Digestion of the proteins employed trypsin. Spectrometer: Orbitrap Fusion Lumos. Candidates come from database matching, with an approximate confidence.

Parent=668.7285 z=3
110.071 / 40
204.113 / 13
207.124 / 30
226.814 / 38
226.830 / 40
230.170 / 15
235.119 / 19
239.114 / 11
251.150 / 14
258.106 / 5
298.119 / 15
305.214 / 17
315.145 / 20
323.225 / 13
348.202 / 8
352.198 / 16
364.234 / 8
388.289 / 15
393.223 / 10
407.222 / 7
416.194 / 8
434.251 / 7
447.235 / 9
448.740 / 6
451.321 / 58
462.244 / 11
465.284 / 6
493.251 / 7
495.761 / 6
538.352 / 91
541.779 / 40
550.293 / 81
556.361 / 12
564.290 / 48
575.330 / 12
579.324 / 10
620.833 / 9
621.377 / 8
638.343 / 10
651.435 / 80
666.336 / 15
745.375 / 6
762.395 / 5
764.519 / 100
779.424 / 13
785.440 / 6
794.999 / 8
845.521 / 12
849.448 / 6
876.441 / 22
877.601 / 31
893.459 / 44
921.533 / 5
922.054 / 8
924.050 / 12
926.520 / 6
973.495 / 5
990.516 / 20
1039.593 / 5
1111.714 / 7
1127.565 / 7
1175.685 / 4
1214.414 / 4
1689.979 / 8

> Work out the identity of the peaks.
451.321 y1 +K(tmtpro); 538.352 y2 +S; 651.435 y3 +L; 764.519 y4 +I; 877.601 y5 +I; 1111.714 y7 +PH; 556.361 y7^2; 794.999 y11^2; 845.521 y12^2 +T; 315.145 b2 +WQ; 416.194 b3 +T; 666.336 b5 +HL; 779.424 b6 +I; 893.459 b7 +N; 447.235 b7^2; 990.516 b8 +P; 495.761 b8^2; 1127.565 b9 +H; 564.290 b9^2; 620.833 b10^2 +I; 298.119 b2-NH3; 762.395 b6-NH3; 876.441 b7-NH3; 973.495 b8-NH3; 638.343 a5; 207.124 PH-CO internal; 235.119 PH internal; 239.114 TH internal; 251.150 HL internal; 348.202 PHI internal; 352.198 THL internal; 364.234 HLI internal; 462.244 INPH internal; 465.284 THLI internal; 110.071 imm. H; 305.214 cleaved tag

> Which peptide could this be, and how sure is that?
1. WQTHLINPHIILSK(tmtpro) (prob. 99%)

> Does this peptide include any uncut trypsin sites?
No site was missed.

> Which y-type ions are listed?
y1, y2, y3, y4, y5, y7, y11 and y12.

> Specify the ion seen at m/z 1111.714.
m/z 1111.714 is assigned as y7, that is, the last 7 residues (PHIILSK), charge 1+.